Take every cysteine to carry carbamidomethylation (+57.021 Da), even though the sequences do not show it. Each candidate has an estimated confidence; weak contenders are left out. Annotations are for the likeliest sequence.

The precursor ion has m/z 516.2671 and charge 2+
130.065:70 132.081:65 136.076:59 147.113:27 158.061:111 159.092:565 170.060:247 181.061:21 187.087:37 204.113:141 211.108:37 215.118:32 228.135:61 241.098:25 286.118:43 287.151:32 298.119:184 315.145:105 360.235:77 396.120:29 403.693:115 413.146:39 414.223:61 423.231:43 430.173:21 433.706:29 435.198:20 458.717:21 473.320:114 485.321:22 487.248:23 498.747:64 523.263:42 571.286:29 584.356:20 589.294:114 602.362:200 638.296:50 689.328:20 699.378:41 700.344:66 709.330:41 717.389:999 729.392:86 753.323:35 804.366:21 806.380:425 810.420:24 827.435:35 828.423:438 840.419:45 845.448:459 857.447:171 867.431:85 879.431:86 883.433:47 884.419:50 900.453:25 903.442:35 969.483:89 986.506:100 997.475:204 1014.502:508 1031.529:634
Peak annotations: y1 (147.113) | Imm-W (159.092) | a2 (287.151) | b2-NH3 (298.119) | b2 (315.145) | y3 (360.235) | b3-NH3 (413.146) | y7-H2O++ (414.223) | y7++ (423.231) | b3 (430.173) | y4 (473.320) | y5-H2O (584.356) | y5 (602.362) | y6-H2O (699.378) | y6 (717.389) | y7-H2O (827.435) | y7-NH3 (828.423) | y7 (845.448) | precursor (1031.529)
Proposed peptide: WQDELGRK (prob. 0.99)
Elemental formula: C45H70N14O14 | Error: +0.1 ppm | Matched intensity: 53% | Cleavages seen: 6 of 7 | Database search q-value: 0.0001 | Neutral mass: 1030.520 Da | Order not shown by the fragments: G6-R7

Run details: Species listed for the study: Spodoptera frugiperda and Trichoplusia ni. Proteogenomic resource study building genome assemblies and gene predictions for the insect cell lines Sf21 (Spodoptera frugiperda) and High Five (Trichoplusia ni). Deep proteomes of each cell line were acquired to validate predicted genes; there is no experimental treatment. The sample: strain: High Five; material: cells; extract: tryptic peptides, high pH reversed-phase prefractionated; method: MaxQuant Andromeda peak list, HCD FTMS. Proteins were digested with trypsin. Fragment m/z values are singly charged equivalents where a charge could be assigned, and as recorded otherwise.